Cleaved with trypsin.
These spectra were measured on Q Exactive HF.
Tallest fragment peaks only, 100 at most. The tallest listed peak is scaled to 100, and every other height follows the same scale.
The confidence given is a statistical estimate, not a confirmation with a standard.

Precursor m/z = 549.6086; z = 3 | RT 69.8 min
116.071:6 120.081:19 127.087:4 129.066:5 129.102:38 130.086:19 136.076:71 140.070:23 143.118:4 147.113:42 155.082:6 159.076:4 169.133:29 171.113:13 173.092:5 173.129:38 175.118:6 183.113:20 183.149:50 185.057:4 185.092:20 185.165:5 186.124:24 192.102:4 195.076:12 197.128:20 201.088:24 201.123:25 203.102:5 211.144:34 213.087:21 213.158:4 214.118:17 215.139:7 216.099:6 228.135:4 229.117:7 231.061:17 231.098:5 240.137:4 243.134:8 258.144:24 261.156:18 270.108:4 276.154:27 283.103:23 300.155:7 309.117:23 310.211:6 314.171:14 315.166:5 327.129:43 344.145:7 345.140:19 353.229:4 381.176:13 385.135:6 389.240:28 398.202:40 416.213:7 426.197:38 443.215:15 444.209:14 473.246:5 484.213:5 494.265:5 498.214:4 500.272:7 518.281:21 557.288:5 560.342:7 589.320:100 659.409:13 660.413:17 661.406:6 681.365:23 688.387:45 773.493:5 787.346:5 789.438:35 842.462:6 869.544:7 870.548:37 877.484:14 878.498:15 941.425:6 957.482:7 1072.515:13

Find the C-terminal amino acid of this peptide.
It is lysine (K).

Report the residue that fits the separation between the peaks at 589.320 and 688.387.
A gap of 99.067 fits valine (V), residue mass 99.068.

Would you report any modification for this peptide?
None to report.

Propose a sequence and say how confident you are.
ETNVLDDATVAELEK
Estimated confidence: 99%

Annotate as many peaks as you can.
{"129.10": "y1-H2O", "130.09": "y1-NH3", "147.11": "y1", "203.10": "a2", "213.09": "b2-H2O", "231.10": "b2", "258.14": "y2-H2O", "276.15": "y2", "300.16": "int. VAE", "314.17": "int. AEL", "315.17": "int. TNV", "327.13": "b3-H2O", "344.15": "int. LDD", "345.14": "b3", "389.24": "y3", "416.21": "a4", "426.20": "b4-H2O", "443.22": "int. VLDD", "444.21": "b4", "500.27": "y4-H2O", "518.28": "y4", "557.29": "b5", "589.32": "y5", "688.39": "y6", "787.35": "b7", "789.44": "y7", "842.46": "y8-H2O", "941.43": "b9-H2O", "957.48": "y9-H2O", "1072.52": "y10-H2O"}
Probable second peptide in the scan: GAVPLVSLVGGK [z=2] - b2 129.07, b3 228.14, y3 261.16, y6 560.34, y7 659.41, y9 869.54